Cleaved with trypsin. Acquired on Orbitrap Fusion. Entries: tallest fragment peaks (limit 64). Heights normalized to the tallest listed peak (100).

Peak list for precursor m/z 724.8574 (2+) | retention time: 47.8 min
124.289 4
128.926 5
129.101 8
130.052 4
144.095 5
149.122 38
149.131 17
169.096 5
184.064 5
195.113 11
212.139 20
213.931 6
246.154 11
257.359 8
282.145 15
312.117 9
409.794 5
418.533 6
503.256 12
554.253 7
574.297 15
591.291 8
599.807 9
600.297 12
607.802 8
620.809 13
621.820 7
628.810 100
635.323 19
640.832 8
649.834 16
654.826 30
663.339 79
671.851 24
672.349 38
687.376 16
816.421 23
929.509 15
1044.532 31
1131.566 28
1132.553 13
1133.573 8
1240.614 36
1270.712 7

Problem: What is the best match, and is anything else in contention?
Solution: (+42.01)-M(+15.99)KSDIEIAQEAR, 99%

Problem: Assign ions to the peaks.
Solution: y2 (246.154); y4 (503.256); y5 (574.297); y6 (687.376); y7 (816.421); y8 (929.509); y9 (1044.532); y10 (1131.566); y11-NH3++ (621.820)

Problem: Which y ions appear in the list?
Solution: y2, y4, y5, y6, y7, y8, y9 and y10.